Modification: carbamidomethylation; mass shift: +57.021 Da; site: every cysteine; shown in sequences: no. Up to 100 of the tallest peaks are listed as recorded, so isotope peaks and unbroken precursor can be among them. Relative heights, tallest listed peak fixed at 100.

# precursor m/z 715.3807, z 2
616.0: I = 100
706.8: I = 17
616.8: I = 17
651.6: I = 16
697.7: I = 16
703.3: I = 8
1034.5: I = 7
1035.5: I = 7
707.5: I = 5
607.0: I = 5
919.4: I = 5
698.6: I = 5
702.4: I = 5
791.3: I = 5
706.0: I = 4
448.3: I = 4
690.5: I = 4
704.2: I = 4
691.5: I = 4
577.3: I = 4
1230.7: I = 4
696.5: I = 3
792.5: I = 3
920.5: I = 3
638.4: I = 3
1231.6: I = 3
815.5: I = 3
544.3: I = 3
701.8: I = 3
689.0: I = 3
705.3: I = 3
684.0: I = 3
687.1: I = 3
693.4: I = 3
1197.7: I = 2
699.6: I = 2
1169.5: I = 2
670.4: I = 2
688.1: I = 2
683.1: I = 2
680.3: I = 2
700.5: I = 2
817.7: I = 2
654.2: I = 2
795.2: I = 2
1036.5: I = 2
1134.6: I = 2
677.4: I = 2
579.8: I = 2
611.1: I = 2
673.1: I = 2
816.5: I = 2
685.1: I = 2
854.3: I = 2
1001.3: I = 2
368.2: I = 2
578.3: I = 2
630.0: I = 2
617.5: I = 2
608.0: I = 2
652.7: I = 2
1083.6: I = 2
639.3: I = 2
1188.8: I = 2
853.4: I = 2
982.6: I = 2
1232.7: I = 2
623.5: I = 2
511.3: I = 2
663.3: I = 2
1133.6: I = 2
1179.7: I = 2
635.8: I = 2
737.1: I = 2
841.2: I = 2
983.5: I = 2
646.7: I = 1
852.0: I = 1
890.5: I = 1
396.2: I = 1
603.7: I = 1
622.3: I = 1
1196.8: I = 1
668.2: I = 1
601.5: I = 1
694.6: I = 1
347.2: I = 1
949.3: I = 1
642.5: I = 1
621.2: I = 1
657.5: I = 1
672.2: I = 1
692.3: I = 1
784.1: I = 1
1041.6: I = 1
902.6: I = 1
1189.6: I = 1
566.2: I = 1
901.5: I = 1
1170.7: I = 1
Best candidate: AGAPVDQTIETLSK
Posterior probability: 99%
Monoisotopic mass: 1428.7460 Da; Mass error: +0.6 ppm; Cleavages seen: 8 of 13; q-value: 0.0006; Protein match: 6-phosphogluconate dehydrogenase, decarboxylating (KP509_32G075900, A0A8T2QV89); Neutral mass: 1428.747 Da; Stretches of unproven order: A1-G2, P4-V5, T11-K14
Fragment ions:
  616.0 y11 2+
  651.6 y12 2+
  1034.5 y9
  919.4 y8
  791.3 y7
  448.3 y4
  690.5 y6
  577.3 y5
  1230.7 y11
  920.5 y8 iso1
  1231.6 y11 iso1

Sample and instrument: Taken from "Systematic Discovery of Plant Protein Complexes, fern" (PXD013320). Organism(s): Ceratopteris richardii. Sample conditions: run type: fraction series; material: frond extract; extract: native extract, size exclusion chromatography. Proteolysis: trypsin. Analysis was carried out on Orbitrap Fusion. Fragment m/z values are accurate only to about 0.5.